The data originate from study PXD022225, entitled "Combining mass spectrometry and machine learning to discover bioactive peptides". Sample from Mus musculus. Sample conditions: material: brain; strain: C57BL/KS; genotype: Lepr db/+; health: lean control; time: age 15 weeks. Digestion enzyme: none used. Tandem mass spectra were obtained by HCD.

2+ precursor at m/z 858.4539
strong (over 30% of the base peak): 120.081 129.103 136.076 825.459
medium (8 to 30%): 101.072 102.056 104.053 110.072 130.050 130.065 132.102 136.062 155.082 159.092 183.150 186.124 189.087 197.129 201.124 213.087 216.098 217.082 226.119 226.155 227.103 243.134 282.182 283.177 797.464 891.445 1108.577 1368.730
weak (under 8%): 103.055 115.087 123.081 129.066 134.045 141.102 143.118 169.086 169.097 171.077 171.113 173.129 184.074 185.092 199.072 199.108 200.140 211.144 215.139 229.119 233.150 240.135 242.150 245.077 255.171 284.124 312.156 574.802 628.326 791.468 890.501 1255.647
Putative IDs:
#1 TNVPRASVPEGFLSEL	probable, 90%
Precursor error: +2.5 ppm; Cleavages seen: 6 of 15; Residues whose order the peaks leave open: T1-N2, V3-V8, P9-G11, S14-E15
Explained peaks: Imm-F (120.081) | b8 (825.459) | Imm-E (102.056) | b2 (216.098) | y2-H2O (243.134) | y1 (132.102) | y8 (891.445) | b11 (1108.577) | a8 (797.464) | b13 (1368.730) | b12 (1255.647) | b2-NH3 (199.072) | internal-PEG (284.124) | b12^2+ (628.326)